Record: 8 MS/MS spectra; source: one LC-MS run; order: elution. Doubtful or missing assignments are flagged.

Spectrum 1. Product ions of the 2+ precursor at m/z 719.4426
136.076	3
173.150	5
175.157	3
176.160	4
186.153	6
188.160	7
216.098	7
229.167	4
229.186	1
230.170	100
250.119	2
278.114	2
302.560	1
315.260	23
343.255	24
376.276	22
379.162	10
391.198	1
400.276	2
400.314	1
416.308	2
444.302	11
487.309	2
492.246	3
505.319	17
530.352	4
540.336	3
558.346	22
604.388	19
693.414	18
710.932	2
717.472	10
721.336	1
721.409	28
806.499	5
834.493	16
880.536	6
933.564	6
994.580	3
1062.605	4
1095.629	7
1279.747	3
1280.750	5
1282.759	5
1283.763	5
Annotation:
  376.28 y1 +K[TMT6plex]
  505.32 y2 +E
  604.39 y3 +V
  717.47 y4 +I
  880.54 y5 +Y
  994.58 y6 +N
  1095.63 y7 +T
  343.26 b1 +[TMT6plex]-I
  444.30 b2 +T
  558.35 b3 +N
  721.41 b4 +Y
  834.49 b5 +I
  933.56 b6 +V
  1062.61 b7 +E
  487.31 y2-H2O
  540.34 b3-H2O
  315.26 a1
  416.31 a2
  530.35 a3
  693.41 a4
  806.50 a5
  710.93 parent-NH3++
  216.10 internal TN
  250.12 internal NY-CO
  278.11 internal NY
  379.16 internal TNY
  391.20 internal NYI
  492.25 internal TNYI
  136.08 Imm-Y
  230.17 cleaved tag
Possible identities:
- [TMT6plex]-ITNYIVEK[TMT6plex] - 0.99
Molecular formula: C61[13C]8H114N12[15N]2O18

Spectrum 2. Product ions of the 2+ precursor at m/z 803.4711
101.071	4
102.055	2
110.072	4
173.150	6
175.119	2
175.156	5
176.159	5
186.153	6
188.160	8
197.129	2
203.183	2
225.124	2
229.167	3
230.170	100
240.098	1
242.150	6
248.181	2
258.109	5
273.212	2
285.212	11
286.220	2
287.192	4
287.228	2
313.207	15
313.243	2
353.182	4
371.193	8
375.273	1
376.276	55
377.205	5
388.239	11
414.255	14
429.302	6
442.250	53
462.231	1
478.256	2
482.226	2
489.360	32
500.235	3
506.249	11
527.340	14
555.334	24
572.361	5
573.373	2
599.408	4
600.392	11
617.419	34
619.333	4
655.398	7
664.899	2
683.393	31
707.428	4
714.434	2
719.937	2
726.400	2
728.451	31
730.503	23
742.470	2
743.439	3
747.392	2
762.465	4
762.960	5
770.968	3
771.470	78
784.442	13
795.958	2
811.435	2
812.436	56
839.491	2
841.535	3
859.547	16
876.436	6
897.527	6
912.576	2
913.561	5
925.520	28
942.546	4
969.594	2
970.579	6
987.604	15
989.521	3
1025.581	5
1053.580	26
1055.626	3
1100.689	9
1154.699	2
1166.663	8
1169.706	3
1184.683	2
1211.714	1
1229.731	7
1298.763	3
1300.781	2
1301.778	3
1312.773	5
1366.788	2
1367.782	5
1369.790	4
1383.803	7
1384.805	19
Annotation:
  376.28 y1 +K[TMT6plex]
  489.36 y2 +L
  617.42 y3 +Q
  730.50 y4 +I
  859.55 y5 +E
  987.60 y6 +Q
  1100.69 y7 +L
  1229.73 y8 +E
  377.21 b1 +[TMT6plex]-M[Oxidation]
  506.25 b2 +E
  619.33 b3 +L
  747.39 b4 +Q
  876.44 b5 +E
  989.52 b6 +I
  599.41 y3-H2O
  600.39 y3-NH3
  841.54 y5-H2O
  969.59 y6-H2O
  970.58 y6-NH3
  1211.71 y8-H2O
  442.25 b2-CH4SO
  555.33 b3-CH4SO
  683.39 b4-CH4SO
  812.44 b5-CH4SO
  925.52 b6-CH4SO
  1053.58 b7-CH4SO
  1166.66 b8-CH4SO
  478.26 a2
  771.47 parent-CH4SO++
  353.18 internal ELQ-H2O
  371.19 internal ELQ
  500.24 internal ELQE
  101.07 Imm-Q
  102.06 Imm-E
  230.17 cleaved tag
Possible identities:
- [TMT6plex]-M[Oxidation]ELQEIQLK[TMT6plex] - 0.50
- [TMT6plex]-M[Oxidation]EIQEIQLK[TMT6plex] - 0.50
The I/L forms fit the peaks equally well.

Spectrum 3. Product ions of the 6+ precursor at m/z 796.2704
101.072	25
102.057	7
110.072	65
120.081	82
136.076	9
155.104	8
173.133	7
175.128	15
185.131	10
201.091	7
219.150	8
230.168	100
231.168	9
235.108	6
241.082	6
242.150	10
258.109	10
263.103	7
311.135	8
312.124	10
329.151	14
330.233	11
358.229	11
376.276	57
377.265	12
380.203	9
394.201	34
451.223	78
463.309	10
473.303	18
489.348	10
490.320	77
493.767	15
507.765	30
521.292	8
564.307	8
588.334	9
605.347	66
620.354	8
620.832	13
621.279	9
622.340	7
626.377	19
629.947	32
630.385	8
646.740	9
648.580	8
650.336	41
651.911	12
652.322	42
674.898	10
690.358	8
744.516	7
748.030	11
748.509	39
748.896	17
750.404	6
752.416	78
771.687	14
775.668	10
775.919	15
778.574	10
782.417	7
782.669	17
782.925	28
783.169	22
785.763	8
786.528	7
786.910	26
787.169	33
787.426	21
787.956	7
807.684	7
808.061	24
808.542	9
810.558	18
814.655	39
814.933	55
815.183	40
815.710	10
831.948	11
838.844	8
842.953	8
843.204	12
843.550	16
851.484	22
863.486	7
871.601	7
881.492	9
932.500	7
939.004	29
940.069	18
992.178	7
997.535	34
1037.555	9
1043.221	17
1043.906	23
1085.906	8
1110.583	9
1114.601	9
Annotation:
  376.28 y1 +K[TMT6plex]
  490.32 y2 +N
  605.35 y3 +D
  752.42 y4 +F
  851.48 y5 +V
  358.23 b1 +[TMT6plex]-Q
  521.29 b2 +Y
  650.34 b3 +E
  394.20 b4++ +H
  451.22 b5++ +N
  507.77 b6++ +I
  564.31 b7++ +I
  881.49 b10++ +NYK[TMT6plex]
  1110.58 b7-NH3
  330.23 a1
  622.34 a3
  101.07 Imm-Q
  110.07 Imm-H
  120.08 Imm-F
  136.08 Imm-Y
Possible identities:
- [TMT6plex]-QYEHNIINYK[TMT6plex]NNIDK[TMT6plex]LEGDHQLIQEALVFDNK[TMT6plex] - 0.90
Molecular formula: C203[13C]16H343N51[15N]4O63

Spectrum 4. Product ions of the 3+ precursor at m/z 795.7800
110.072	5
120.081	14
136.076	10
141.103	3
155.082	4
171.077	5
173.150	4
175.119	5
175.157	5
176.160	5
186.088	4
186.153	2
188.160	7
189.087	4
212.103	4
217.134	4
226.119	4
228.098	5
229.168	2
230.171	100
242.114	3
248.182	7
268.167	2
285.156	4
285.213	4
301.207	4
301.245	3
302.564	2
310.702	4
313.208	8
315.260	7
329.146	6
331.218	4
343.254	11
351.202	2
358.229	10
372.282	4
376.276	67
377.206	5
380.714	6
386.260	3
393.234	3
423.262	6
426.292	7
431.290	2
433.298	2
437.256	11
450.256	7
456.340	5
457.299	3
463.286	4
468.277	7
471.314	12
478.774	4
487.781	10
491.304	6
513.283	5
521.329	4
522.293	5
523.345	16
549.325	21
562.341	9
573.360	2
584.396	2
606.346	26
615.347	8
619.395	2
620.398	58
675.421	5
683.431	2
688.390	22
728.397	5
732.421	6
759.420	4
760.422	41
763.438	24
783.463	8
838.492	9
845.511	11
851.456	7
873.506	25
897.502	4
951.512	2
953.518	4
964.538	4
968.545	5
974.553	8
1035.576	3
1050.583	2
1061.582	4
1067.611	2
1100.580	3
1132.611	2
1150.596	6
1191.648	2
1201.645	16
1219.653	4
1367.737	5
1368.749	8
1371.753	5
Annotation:
  376.28 y1 +K[TMT6plex]
  523.35 y2 +F
  620.40 y3 +P
  310.70 y3++
  783.46 y4 +Y
  897.50 y5 +N
  968.55 y6 +A
  1067.61 y7 +V
  393.23 b1 +[TMT6plex]-Y
  450.26 b2 +G
  549.33 b3 +V
  606.35 b4 +G
  760.42 b6 +PG
  873.51 b7 +I
  974.55 b8 +T
  1061.58 b9 +S
  1219.65 b11 +AS
  951.51 y6-NH3
  1050.58 y7-NH3
  1201.65 b11-H2O
  521.33 a3
  732.42 a6
  845.51 a7
  155.08 internal GP
  171.08 internal TS-H2O
  186.09 internal AN
  189.09 internal TS
  212.10 internal GPG
  268.17 internal PGI
  285.16 internal VAN
  120.08 Imm-F
  136.08 Imm-Y
  230.17 cleaved tag
Possible identities:
- [TMT6plex]-YGVGPGITSASVVANYPFK[TMT6plex] - 0.99
Molecular formula: C106[13C]8H175N23[15N]2O30

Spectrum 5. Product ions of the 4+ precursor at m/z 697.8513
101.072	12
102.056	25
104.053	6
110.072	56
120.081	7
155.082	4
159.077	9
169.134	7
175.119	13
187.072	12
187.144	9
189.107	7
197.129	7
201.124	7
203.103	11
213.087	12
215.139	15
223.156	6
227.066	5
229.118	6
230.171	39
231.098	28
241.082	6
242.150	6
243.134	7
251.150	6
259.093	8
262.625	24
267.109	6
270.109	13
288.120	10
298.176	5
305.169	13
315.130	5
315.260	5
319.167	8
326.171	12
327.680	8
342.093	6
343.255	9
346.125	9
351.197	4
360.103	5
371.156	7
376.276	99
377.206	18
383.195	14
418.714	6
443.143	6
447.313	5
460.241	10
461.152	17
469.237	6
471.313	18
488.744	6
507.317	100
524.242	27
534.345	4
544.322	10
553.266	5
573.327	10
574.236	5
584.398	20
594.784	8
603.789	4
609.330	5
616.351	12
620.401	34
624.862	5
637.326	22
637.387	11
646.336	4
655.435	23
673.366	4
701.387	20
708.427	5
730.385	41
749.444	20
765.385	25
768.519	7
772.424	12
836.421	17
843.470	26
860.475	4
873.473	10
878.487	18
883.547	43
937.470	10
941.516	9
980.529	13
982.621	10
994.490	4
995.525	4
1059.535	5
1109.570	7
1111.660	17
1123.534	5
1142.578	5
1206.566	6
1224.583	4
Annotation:
  376.28 y1 +K[TMT6plex]
  507.32 y2 +M
  620.40 y3 +L
  749.44 y4 +E
  878.49 y5 +E
  377.21 b1 +[TMT6plex]-M[Oxidation]
  524.24 b2 +M[Oxidation]
  637.33 b3 +L
  765.39 b4 +Q
  836.42 b5 +A
  937.47 b6 +T
  994.49 b7 +G
  1123.53 b8 +E
  1224.58 b9 +T
  860.48 y5-H2O
  460.24 b2-CH4SO
  573.33 b3-CH4SO
  701.39 b4-CH4SO
  772.42 b5-CH4SO
  873.47 b6-CH4SO
  1059.54 b8-CH4SO
  1206.57 b9-H2O
  609.33 a3
  270.11 internal TGE-H2O
  288.12 internal TGE
  342.09 internal EDD-H2O
  346.13 internal TED
  360.10 internal EDD
  461.15 internal TEDD
  101.07 Imm-Q
  102.06 Imm-E
  104.05 Imm-M
  230.17 cleaved tag
Possible identities:
- [TMT6plex]-M[Oxidation]M[Oxidation]LQATGETITEDDIEELMK[TMT6plex] - 0.99
Molecular formula: C111[13C]8H200N24[15N]2O43S3
Looks chimeric with: [TMT6plex]-LQLALDVEHLGEQIQR, 3+, precursor 697.73. Ions: y1 175.12, b2 471.31, y4 544.32, b3 584.40, b4 655.44, y5 673.37, y6 730.39, b5 768.52, y7 843.47, b6 883.55, y8 980.53, b7 982.62, y9 1109.57, b8 1111.66

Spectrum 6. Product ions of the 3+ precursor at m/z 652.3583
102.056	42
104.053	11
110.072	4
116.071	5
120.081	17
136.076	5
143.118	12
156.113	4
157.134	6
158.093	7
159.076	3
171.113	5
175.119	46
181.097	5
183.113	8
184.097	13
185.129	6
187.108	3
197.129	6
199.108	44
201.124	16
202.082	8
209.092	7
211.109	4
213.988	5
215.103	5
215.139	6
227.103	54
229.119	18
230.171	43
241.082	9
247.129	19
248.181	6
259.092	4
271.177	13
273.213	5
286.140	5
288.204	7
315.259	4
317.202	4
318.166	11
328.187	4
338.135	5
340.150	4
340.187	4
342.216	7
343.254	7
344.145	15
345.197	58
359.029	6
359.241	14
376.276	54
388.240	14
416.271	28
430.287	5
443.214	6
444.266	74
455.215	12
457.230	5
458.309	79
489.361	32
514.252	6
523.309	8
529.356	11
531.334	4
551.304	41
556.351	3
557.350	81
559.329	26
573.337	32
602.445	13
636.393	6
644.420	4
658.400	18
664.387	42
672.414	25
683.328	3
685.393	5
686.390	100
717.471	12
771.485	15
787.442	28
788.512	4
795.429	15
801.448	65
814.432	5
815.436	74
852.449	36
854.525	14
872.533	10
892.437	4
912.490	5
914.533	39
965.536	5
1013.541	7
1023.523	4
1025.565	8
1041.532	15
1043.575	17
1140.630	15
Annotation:
  175.12 y1 +R
  288.20 y2 +L
  359.24 y3 +A
  458.31 y4 +V
  573.34 y5 +D
  801.45 y7 +DL
  914.53 y8 +I
  1043.58 y9 +E
  1140.63 y10 +P
  345.20 b1 +[TMT6plex]-D
  444.27 b2 +V
  557.35 b3 +L
  686.39 b4 +E
  815.44 b5 +E
  912.49 b6 +P
  1041.53 b7 +E
  158.09 y1-NH3
  271.18 y2-NH3
  342.22 y3-NH3
  1025.57 y9-H2O
  1023.52 b7-H2O
  317.20 a1
  416.27 a2
  529.36 a3
  658.40 a4
  787.44 a5
  1013.54 a7
  143.12 internal VA-CO
  157.13 internal AL-CO
  171.11 internal VA
  185.13 internal AL
  187.11 internal DV-CO
  199.11 internal EP-CO
  201.12 internal ID-CO
  209.09 internal EP-H2O
  215.10 internal DV
  227.10 internal EP
  229.12 internal ID
  241.08 internal EE-H2O
  259.09 internal EE
  286.14 internal DVA
  328.19 internal LDV
  340.19 internal PEI
  344.15 internal DLD
  443.21 internal DLDV
  455.22 internal PEID
  457.23 internal IDLD
  683.33 internal PEIDLD
  102.06 Imm-E
  230.17 cleaved tag
Possible identities:
- [TMT6plex]-DVLEEPEIDLDVALR - 0.99
Molecular formula: C83[13C]4H144N19[15N]O30
Looks chimeric with: [TMT6plex]-SAYLMGLNSADLLK[TMT6plex], 3+, precursor 652.04. Ions: y1 376.28, b2 388.24, y2 489.36, b3 551.30, y3 602.45, b4 664.39, y4 717.47, y5 788.51, b5 795.43, b6 852.45, b7 965.54

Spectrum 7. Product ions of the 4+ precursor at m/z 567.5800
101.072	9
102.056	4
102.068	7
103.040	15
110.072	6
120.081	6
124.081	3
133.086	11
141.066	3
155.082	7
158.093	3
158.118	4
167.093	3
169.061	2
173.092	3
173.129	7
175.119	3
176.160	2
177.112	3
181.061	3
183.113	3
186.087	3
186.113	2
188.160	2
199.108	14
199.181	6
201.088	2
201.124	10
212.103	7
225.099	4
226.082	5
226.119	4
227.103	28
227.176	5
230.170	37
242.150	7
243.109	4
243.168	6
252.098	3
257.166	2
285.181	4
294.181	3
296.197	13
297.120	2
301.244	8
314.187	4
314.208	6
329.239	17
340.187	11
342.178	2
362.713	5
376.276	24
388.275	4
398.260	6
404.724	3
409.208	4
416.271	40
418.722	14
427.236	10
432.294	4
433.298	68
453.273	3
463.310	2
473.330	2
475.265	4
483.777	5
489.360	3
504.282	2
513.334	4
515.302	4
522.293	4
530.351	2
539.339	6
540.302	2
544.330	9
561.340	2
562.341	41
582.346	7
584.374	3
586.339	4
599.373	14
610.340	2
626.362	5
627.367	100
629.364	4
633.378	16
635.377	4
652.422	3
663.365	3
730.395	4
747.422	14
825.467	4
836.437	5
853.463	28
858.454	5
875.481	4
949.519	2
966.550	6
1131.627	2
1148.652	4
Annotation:
  376.28 y1 +K[TMT6plex]
  433.30 y2 +G
  562.34 y3 +E
  633.38 y4 +A
  747.42 y5 +N
  875.48 y6 +Q
  329.24 b1 +[TMT6plex]-V
  416.27 b2 +S
  627.37 b4 +PN
  853.46 b6 +PE
  966.55 b7 +L
  544.33 y3-H2O
  730.40 y5-NH3
  858.45 y6-NH3
  398.26 b2-H2O
  610.34 b4-NH3
  836.44 b6-NH3
  949.52 b7-NH3
  1148.65 b9-H2O
  301.24 a1
  388.28 a2
  599.37 a4
  825.47 a6
  158.09 internal NA-CO
  173.09 internal AE-CO
  173.13 internal LS-CO
  183.11 internal LS-H2O
  186.09 internal NA
  199.11 internal PE-CO
  199.18 internal LL-CO
  201.09 internal AE
  201.12 internal LS
  212.10 internal PN
  227.10 internal PE
  227.18 internal LL
  242.15 internal LQ
  243.11 internal QN
  296.20 internal LLS-H2O
  314.21 internal LLS
  340.19 internal PEL
  453.27 internal PELL
  540.30 internal PELLS
  101.07 Imm-Q
  102.06 Imm-E
  230.17 cleaved tag
Possible identities:
- [TMT6plex]-VSPNPELLSLLQNAEGK[TMT6plex] - 0.90
Molecular formula: C95[13C]8H173N23[15N]2O31

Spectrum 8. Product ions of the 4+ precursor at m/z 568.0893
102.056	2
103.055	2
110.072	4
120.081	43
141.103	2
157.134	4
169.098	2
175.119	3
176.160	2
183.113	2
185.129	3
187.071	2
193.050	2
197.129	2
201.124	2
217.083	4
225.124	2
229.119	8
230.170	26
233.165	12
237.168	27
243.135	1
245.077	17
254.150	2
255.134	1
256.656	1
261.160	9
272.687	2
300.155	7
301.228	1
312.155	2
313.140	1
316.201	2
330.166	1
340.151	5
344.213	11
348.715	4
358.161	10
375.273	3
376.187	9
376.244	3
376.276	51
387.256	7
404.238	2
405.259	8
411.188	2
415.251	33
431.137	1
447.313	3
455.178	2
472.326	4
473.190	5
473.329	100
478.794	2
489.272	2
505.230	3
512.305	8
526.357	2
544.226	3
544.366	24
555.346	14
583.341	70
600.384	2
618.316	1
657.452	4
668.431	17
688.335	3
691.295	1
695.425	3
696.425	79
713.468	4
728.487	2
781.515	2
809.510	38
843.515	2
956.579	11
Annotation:
  376.28 y1 +K[TMT6plex]
  473.33 y2 +P
  237.17 y2++
  544.37 y3 +A
  272.69 y3++
  657.45 y4 +I
  728.49 y5 +A
  843.52 y6 +D
  344.21 b1 +[TMT6plex]-N
  415.25 b2 +A
  512.31 b3 +P
  583.34 b4 +A
  696.43 b5 +I
  809.51 b6 +I
  956.58 b7 +F
  526.36 y3-H2O
  387.26 a2
  555.35 a4
  668.43 a5
  781.52 a6
  141.10 internal AP-CO
  157.13 internal AI-CO
  169.10 internal AP
  185.13 internal AI
  187.07 internal DA
  201.12 internal ID-CO
  217.08 internal DE-CO
  225.12 internal EL-H2O
  229.12 internal ID
  233.17 internal IF-CO
  243.14 internal EL
  245.08 internal DE
  261.16 internal IF
  300.16 internal LDA
  340.15 internal IDE-H2O
  358.16 internal IDE
  376.19 internal FID
  473.19 internal DELD
  489.27 internal IFID
  505.23 internal FIDE
  102.06 Imm-E
  120.08 Imm-F
  230.17 cleaved tag
Possible identities:
- [TMT6plex]-NAPAIIFIDELDAIAPK[TMT6plex] - 0.99
Molecular formula: C100[13C]8H175N21[15N]2O29

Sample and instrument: Organism of origin: Mus musculus. Sample details: material: skeletal muscle. Protease for the digest: trypsin. The instrument used was Q Exactive HF.